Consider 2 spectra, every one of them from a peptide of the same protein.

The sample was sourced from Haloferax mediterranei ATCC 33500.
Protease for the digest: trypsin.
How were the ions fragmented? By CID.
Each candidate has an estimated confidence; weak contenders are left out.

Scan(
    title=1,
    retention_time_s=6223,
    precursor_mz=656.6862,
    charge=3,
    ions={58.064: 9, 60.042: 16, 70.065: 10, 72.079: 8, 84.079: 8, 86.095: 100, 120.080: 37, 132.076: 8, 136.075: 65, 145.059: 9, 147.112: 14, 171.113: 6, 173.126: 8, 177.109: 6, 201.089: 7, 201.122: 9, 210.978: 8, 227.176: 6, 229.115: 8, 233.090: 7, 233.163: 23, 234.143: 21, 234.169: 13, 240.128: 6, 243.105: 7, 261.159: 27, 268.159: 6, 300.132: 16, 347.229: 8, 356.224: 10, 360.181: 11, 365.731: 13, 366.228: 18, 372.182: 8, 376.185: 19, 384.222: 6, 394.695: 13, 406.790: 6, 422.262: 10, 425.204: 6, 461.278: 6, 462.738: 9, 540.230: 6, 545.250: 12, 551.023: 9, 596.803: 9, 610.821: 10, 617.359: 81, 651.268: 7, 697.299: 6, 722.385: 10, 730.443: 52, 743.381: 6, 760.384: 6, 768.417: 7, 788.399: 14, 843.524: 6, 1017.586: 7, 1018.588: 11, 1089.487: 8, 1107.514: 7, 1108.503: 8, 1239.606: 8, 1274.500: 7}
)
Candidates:
1) FLDINQGYSSLLGNVLSK	99%
What each peak is: {"147.11": "y1", "234.14": "y2", "347.23": "y3", "617.36": "y6", "730.44": "y7", "365.73": "y7++", "843.52": "y8", "422.26": "y8++", "1017.59": "y10", "261.16": "b2", "376.19": "b3", "788.40": "b7", "610.82": "y12-NH3++", "1107.51": "b10-H2O", "1108.50": "b10-NH3", "233.16": "a2", "171.11": "internal LG", "173.13": "internal SL-CO", "201.12": "internal SL", "227.18": "internal LL", "229.12": "internal LD", "243.11": "internal NQ", "384.22": "internal LGNV", "72.08": "immonium V", "84.08": "immonium K-NH3", "86.10": "immonium L/I", "120.08": "immonium F", "136.08": "immonium Y"}

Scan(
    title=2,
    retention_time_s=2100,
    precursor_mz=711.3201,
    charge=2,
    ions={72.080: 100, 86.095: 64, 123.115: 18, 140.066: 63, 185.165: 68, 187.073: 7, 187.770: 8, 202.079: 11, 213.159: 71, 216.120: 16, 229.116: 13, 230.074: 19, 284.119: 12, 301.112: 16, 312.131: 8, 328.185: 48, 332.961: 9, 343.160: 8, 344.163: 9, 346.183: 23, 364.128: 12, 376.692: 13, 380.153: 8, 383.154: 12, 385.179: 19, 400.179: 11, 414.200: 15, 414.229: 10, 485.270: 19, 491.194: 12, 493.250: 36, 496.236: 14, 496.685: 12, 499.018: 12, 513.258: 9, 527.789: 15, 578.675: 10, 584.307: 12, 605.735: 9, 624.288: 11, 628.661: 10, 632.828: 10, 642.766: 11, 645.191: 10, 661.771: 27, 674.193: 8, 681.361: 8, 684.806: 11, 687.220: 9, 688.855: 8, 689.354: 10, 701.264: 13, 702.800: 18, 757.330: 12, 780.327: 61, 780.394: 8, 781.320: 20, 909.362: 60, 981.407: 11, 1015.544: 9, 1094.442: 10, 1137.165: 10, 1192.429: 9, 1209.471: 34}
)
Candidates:
1) VLDNAEDGDFGNR	99%
What each peak is: {"346.18": "y3", "493.25": "y4", "780.33": "y7", "909.36": "y8", "1094.44": "y10", "1209.47": "y11", "661.77": "y12++", "213.16": "b2", "328.19": "b3", "513.26": "b5", "757.33": "b7", "1192.43": "y11-NH3", "496.24": "b5-NH3", "624.29": "b6-H2O", "185.17": "a2", "485.27": "a5", "702.80": "prec-NH3++", "229.12": "internal LD", "230.07": "internal DN", "301.11": "internal DNA", "343.16": "internal LDN", "72.08": "immonium V", "86.10": "immonium L/I"}

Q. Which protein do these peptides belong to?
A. ABC transporter substrate-binding protein (BM92_19575, M0IQ54).

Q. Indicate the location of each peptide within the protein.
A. FLDINQGYSSLLGNVLSK (162-179), VLDNAEDGDFGNR (216-228).

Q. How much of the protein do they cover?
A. 31 of the 571 residues, or 5%.